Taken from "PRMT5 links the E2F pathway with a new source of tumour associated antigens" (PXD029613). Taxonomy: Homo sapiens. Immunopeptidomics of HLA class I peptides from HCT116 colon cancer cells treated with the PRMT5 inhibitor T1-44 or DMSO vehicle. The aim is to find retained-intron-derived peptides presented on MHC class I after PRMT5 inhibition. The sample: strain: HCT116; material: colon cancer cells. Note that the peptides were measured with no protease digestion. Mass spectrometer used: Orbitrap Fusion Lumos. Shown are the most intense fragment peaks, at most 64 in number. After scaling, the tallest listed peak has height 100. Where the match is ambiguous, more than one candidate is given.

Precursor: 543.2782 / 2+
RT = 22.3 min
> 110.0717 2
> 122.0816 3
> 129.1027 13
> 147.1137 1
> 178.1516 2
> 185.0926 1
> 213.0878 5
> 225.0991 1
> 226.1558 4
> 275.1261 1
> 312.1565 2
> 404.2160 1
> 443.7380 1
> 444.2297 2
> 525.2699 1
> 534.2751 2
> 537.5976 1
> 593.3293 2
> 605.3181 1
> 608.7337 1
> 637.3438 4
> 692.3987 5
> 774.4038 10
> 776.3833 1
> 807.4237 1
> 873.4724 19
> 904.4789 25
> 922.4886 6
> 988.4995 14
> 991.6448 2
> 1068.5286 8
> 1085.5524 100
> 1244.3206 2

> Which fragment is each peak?
637.34	y5
774.40	y6
873.47	y7
988.50	y8
213.09	b2
312.16	b3
605.32	b5
776.38	b7
904.48	b8
443.74	b8-H2O++
444.23	b8-NH3++
185.09	a2
534.28	precursor-H2O++
1085.55	precursor
110.07	imm(H)

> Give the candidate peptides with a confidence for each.
PDVHRNGKY
Posterior probability: 99%

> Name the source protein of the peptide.
Coiled-coil domain-containing protein 110 (CCDC110, Q8TBZ0), residues 273 to 281.